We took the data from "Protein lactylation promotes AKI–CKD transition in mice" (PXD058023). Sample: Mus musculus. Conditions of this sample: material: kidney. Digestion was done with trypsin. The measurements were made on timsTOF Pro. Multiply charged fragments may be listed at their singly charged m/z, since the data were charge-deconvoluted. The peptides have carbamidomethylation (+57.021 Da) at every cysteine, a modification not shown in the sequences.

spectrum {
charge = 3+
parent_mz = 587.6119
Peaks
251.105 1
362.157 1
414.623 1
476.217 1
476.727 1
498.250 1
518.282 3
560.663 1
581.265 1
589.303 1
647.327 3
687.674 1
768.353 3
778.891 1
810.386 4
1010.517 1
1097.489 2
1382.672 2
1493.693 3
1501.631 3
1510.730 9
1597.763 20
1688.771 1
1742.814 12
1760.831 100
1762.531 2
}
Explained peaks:
- 518.28: y4
- 647.33: y5
- 810.39: y6
- 1010.52: y7
- 1382.67: y10
- 1510.73: y11
- 1597.76: y12
- 251.11: b2
- 476.22: b7(2+)
- 1501.63: b11
- 1493.69: y11-NH3
- 1097.49: b8-NH3
- 1760.83: parent
Proposed peptide: YSQKEDK[Lactyl]YEEEIK (prob. 0.80); else YSQK[Lactyl]EDKYEEEIK (prob. 0.05)
Too few site-determining ions to place the modification firmly.